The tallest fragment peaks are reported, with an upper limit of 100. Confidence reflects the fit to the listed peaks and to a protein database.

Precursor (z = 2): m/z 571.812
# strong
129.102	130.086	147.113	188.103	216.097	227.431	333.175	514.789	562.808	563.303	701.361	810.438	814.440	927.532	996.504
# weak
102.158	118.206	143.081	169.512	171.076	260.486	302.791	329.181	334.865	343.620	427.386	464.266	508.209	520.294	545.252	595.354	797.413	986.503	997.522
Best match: NTLIRPDGEK
Certainty: confident, 99%
Other candidates: none found
Molecular formula: C48H83N15O17 | Matched intensity: 66% | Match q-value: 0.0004 | Protein: Large ribosomal subunit protein uL23 (RPL23A, P62750) | Location: 125-134 | Species: Homo sapiens | Neutral mass: 1141.609 Da | Order not fixed by the main ion series: P6-D7, G8-E9
Assigned peaks:
- 129.10: y1-H2O
- 130.09: y1-NH3
- 147.11: y1
- 188.10: a2
- 216.10: b2
- 329.18: b3
- 333.18: y3
- 464.27: y8 2+
- 514.79: y9 2+
- 545.25: y5
- 562.81: parent-H2O 2+
- 563.30: parent-NH3 2+
- 701.36: y6
- 797.41: y7-NH3
- 810.44: b7
- 814.44: y7
- 927.53: y8
- 996.50: b9

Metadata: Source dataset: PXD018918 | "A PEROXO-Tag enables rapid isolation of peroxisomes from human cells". The sample comes from Homo sapiens. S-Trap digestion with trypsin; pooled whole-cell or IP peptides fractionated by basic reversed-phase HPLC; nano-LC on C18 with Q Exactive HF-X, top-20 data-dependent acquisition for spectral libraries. Conditions of this sample: strain: HEK293T; material: whole-cell lysate; extract: none (whole-cell digest); pool: Control-PEROXO and HA-PEROXO cells combined, high pH fractionated. Enzymatic digestion was performed using trypsin. Recorded on Q Exactive HF-X.